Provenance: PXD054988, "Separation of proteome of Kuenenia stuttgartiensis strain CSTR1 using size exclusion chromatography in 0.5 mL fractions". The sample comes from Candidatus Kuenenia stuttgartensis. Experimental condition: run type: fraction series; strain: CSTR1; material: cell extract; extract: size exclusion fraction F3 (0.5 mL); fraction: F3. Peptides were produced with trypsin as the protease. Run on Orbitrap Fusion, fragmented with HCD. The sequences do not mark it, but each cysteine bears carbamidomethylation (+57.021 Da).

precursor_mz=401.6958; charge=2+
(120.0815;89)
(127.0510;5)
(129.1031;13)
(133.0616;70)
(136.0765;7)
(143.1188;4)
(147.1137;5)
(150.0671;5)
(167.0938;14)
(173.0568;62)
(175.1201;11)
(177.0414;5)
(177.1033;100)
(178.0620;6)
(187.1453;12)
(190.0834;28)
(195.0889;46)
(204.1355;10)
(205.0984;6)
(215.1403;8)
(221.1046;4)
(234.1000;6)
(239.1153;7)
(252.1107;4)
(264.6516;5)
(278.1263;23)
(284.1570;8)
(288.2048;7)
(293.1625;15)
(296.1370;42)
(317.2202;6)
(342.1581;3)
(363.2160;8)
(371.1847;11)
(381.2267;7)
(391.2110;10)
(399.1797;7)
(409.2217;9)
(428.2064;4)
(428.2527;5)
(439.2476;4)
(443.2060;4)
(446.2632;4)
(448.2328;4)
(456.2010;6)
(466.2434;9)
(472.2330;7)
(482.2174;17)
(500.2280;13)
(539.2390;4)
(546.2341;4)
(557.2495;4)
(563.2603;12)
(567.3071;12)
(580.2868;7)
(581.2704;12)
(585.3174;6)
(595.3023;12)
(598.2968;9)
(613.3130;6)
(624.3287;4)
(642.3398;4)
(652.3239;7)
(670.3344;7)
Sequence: GFGHTIGN
Assignment confidence: firm
Modifications: none; Elemental formula: C35H51N11O11; Calculated monoisotopic mass: 801.3770 Da; Precursor mass error: +0.1 ppm; Cleavages seen: 5 of 7; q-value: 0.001; From protein: DNA-directed RNA polymerase subunit alpha (rpoA, Q1Q168); Residues: 36-43; Protein's organism: Kuenenia stuttgartiensis; Observed mass: 801.377 Da; Order not fixed by the main ion series: G1-F2, G3-H4
Peak labels: a2 177.1033 | F immonium 120.0815 | y1 133.0616 | y2-NH3 173.0568 | int. GH 195.0889 | int. GHT 296.1370 | y2 190.0834 | int. GHT-H2O 278.1263 | b5-H2O 482.2174 | int. GH-CO 167.0938 | b5 500.2280 | int. TI-CO 187.1453 | y6-NH3 581.2704 | b6-H2O 595.3023 | a4 371.1847 | y6 598.2968 | int. GHTI 409.2217 | int. TI 215.1403 | b4 399.1797 | b7-H2O 652.3239 | b7 670.3344 | int. HT 239.1153 | a5 472.2330 | y6-H2O 580.2868 | a6 585.3174 | b2 205.0984 | b6 613.3130 | int. HT-H2O 221.1046 | a7 642.3398 | int. FGHT 443.2060 | int. FGH 342.1581